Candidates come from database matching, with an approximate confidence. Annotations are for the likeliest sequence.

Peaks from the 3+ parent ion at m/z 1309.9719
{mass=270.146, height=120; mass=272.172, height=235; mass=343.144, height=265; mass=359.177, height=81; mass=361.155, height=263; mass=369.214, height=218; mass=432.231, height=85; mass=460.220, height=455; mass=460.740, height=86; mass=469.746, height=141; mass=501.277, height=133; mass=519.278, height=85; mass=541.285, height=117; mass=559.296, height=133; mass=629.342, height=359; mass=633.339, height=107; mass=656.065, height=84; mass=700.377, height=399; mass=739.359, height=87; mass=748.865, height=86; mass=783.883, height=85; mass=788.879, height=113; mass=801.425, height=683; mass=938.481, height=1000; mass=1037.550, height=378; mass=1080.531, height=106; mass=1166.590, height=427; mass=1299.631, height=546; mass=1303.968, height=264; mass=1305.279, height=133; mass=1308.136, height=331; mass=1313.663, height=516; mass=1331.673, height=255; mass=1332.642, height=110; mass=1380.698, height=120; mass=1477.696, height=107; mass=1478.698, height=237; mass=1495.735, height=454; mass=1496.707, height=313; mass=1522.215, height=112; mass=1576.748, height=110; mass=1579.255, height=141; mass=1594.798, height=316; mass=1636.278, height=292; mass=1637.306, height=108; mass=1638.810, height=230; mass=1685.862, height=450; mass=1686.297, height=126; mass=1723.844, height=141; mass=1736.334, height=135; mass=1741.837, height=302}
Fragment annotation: no ion series assigned
Candidates, best first: none found
Measured neutral mass: 3926.894 Da

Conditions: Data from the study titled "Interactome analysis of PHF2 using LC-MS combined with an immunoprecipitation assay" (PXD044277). Sample organism: Homo sapiens. Protease: trypsin. Mass spectrometer: Q Exactive. Fragmentation method: HCD.